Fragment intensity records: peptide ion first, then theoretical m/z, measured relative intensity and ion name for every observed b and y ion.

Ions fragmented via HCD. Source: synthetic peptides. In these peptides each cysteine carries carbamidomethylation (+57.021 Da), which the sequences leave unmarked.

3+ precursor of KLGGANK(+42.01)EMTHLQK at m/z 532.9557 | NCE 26
147.113 = 12 <y1>
242.186 = 6 <b2>
263.161 = 3 <y4^2+>
275.171 = 6 <y2>
313.685 = 3 <y5^2+>
356.211 = 14 <b7^2+>
379.205 = 6 <y6^2+>
388.255 = 8 <y3>
420.732 = 8 <b8^2+>
427.266 = 3 <b5>
443.726 = 2 <y7^2+>
525.314 = 12 <y4>
528.779 = 6 <y8^2+>
536.776 = 2 <b10^2+>
541.309 = 6 <b6>
585.800 = 6 <y9^2+>
605.306 = 15 <b11^2+>
621.319 = 4 <y10^2+>
626.362 = 16 <y5>
649.830 = 6 <y11^2+>
661.848 = 17 <b12^2+>
678.340 = 100 <y12^2+>
711.415 = 8 <b7>
725.877 = 32 <b13^2+>
734.882 = 90 <y13^2+>
757.403 = 25 <y6>
840.457 = 9 <b8>
886.445 = 16 <y7>
971.498 = 2 <b9>
1056.551 = 2 <y8>
1072.546 = 2 <b10>

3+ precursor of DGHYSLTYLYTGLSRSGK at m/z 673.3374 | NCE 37
147.113 = 6 <y1>
204.134 = 2 <y2>
291.166 = 7 <y3>
310.115 = 44 <b3>
324.195 = 2 <y6^2+>
352.706 = 7 <y7^2+>
387.674 = 2 <b7^2+>
403.230 = 10 <y8^2+>
469.206 = 2 <b8^2+>
473.178 = 22 <b4>
484.762 = 4 <y9^2+>
534.299 = 26 <y5>
560.210 = 20 <b5>
647.383 = 18 <y6>
704.405 = 90 <y7>
774.342 = 36 <b7>
805.453 = 100 <y8>
937.405 = 24 <b8>
968.516 = 66 <y9>
1050.489 = 14 <b9>
1081.600 = 12 <y10>
1244.663 = 4 <y11>

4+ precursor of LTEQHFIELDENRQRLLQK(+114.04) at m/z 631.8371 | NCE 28
215.139 = 12 <b2>
261.156 = 2 <y1>
378.687 = 2 <b6^2+>
472.240 = 1 <b4>
528.325 = 1 <y7^2+>
585.347 = 3 <y8^2+>
609.299 = 4 <b5>
649.868 = 4 <y9^2+>
685.036 = 9 <y15^3+>
707.381 = 6 <y10^2+>
727.722 = 2 <y16^3+>
755.398 = 5 <b18^3+>
756.367 = 5 <b6>
763.924 = 6 <y11^2+>
770.737 = 21 <y17^3+>
804.419 = 100 <y18^3+>
828.445 = 16 <y12^2+>
877.429 = 3 <b14^2+>
884.987 = 11 <y13^2+>
958.521 = 10 <y14^2+>
998.494 = 3 <b8>
1027.051 = 7 <y15^2+>

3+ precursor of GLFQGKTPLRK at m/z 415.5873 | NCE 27
147.113 = 2 <y1>
171.113 = 10 <b2>
257.179 = 4 <y4^2+>
307.703 = 1 <y5^2+>
318.181 = 1 <b3>
400.261 = 12 <y7^2+>
416.298 = 3 <y3>
464.290 = 15 <y8^2+>
513.351 = 19 <y4>
537.825 = 100 <y9^2+>
594.367 = 1 <y10^2+>
614.398 = 11 <y5>
742.493 = 2 <y6>
799.515 = 17 <y7>

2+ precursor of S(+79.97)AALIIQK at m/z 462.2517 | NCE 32
147.113 = 24 <y1>
239.043 = 9 <b2>
275.171 = 37 <y2>
307.715 = 2 <y5^2+>
310.080 = 24 <b3>
343.234 = 2 <y6^2+>
388.255 = 54 <y3>
423.164 = 2 <b4>
501.340 = 57 <y4>
614.424 = 100 <y5>
685.461 = 43 <y6>
756.498 = 10 <y7>